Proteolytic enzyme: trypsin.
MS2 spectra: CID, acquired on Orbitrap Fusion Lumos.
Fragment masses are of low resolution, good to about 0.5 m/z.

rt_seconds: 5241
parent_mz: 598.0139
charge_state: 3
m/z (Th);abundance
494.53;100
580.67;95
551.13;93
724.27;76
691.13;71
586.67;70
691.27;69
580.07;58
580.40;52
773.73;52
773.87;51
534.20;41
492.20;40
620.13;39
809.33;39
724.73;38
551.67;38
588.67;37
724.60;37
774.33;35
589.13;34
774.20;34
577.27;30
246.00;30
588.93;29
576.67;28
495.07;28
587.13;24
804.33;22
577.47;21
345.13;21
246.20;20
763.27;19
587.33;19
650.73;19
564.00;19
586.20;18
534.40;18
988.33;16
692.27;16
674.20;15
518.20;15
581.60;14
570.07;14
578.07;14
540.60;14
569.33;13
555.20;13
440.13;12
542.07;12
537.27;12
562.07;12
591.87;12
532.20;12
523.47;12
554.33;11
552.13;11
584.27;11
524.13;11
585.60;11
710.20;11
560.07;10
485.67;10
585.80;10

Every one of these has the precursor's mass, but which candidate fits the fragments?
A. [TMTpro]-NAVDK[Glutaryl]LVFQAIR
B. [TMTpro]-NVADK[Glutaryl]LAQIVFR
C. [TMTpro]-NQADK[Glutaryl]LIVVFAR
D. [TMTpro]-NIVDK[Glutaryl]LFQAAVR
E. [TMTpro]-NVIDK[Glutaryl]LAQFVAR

Option E, [TMTpro]-NVIDK[Glutaryl]LAQFVAR. Counting the matched b and y ions gives 3 for A, 4 for B, 5 for C, 11 for D and 17 for E.

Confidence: good
Peaks accounted for: y2 at 246.00, y3 at 345.13, y4 at 492.20, y5 at 620.13, y6 at 691.13, y7 at 804.33, y8++ at 524.13, b2 at 518.20, b5 at 988.33, b6++ at 551.13, b7++ at 586.67, b8++ at 650.73, b9++ at 724.27, b10++ at 773.73, b11++ at 809.33, y6-NH3 at 674.20